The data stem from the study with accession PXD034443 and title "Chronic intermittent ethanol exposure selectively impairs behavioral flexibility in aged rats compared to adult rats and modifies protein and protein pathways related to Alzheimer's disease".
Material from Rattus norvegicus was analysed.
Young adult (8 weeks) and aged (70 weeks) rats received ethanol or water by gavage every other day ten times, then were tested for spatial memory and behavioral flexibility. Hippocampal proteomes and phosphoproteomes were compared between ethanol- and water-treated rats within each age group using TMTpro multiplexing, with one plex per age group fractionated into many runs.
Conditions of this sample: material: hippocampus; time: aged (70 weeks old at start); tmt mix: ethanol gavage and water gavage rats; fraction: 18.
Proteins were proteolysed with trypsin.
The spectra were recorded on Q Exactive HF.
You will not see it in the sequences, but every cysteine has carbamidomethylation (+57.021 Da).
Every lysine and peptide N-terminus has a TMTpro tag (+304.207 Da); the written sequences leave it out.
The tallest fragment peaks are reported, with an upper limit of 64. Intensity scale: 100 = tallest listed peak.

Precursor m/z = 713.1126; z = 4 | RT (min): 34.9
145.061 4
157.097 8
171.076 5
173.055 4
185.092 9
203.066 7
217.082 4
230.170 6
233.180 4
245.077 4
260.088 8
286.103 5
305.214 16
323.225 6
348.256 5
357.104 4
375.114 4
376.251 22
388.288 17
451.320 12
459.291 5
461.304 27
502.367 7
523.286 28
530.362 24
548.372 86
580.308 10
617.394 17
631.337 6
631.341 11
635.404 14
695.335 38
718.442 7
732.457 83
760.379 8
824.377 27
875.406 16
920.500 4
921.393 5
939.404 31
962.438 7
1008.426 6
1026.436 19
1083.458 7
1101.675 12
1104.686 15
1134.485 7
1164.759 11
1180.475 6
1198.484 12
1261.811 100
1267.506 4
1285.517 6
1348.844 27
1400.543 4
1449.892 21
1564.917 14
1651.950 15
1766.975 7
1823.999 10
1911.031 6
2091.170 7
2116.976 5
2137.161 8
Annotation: 451.320: y1 +K | 548.372: y2 +P | 635.404: y3 +S | 732.457: y4 +P | 1164.759: y5 +K | 1261.811: y6 +P | 1348.844: y7 +S | 1449.892: y8 +T | 1564.917: y9 +D | 1651.950: y10 +S | 1766.975: y11 +D | 1823.999: y12 +G | 1911.031: y13 +S | 376.251: b1 +A | 523.286: b2 +M[+15.9949] | 580.308: b3 +G | 695.335: b4 +D | 824.377: b5 +E | 939.404: b6 +D | 1026.436: b7 +S | 1083.458: b8 +G | 1198.484: b9 +D | 1285.517: b10 +S | 1400.543: b11 +D | 530.362: y2-18 | 617.394: y3-18 | 459.291: b2-64 | 631.337: b4-64 | 760.379: b5-64 | 875.406: b6-64 | 921.393: b6-18 | 962.438: b7-64 | 1008.426: b7-18 | 1134.485: b9-64 | 1180.475: b9-18 | 1267.506: b10-18 | 348.256: a1 | 145.061: SG internal | 157.097: SP-28 internal | 173.055: GD internal | 185.092: SP internal | 203.066: DS internal | 217.082: DT internal | 245.077: DE internal | 260.088: DSG internal | 375.114: DSGD internal | 718.442: TSPK internal | 305.214: tag ion
Peptide: AM[+15.9949]GDEDSGDSDTSPKPSPK, near certain
Mods: oxidation on M2; Theoretical neutral mass: 2848.4218 Da; Precursor error: -0.2 ppm; Matched intensity: 85%; Cleavages seen: 18 of 18; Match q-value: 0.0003; Taxon: Rattus norvegicus; Stretches of unproven order: none